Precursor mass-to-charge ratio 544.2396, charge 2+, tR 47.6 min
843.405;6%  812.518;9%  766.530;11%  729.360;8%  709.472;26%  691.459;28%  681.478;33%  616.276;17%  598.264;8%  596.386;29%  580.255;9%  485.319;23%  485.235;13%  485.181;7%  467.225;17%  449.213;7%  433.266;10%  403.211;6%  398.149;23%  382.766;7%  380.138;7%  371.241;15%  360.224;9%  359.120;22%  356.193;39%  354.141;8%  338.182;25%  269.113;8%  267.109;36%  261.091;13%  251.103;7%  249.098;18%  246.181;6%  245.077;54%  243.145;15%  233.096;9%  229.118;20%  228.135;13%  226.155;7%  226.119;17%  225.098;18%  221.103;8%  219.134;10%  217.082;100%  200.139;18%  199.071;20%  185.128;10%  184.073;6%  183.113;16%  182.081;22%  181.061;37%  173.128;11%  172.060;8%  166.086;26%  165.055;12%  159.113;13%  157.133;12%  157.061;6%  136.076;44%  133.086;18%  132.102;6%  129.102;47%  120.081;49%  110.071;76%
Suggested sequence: DENLMEHSL - high
PTMs: none
Intensity explained: 36%
Bonds covered: 7 of 8
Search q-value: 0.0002
From protein: Bone morphogenetic protein receptor type-2 (BMPR2, Q13873)
Location: 682-690
Protein's organism: Homo sapiens
Stretches of unproven order: D1-E2
Fragment ions: 217.082 is a2 | 110.071 is immonium H | 245.077 is b2 | 356.193 is y3 | 338.182 is y3-H2O | 398.149 is internal MEH | 359.120 is b3 | 616.276 is y5 | 467.225 is y4-H2O | 485.235 is y4 | 219.134 is y2 | 598.264 is y5-H2O | 729.360 is y6 | 354.141 is internal EHS | 485.181 is internal MEHS | 380.138 is internal MEH-H2O | 132.102 is y1 | 843.405 is y7

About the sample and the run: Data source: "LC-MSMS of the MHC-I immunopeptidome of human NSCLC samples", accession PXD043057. The biological source of the sample is Homo sapiens. Conditions of this sample: material: lung tumor tissue; clinical group: non-small cell lung carcinoma; extract: MHC class I immunoprecipitation (W6/32), eluted peptides. The samples were not digested with a protease. The mass spectrometer used for acquisition was orbitrap.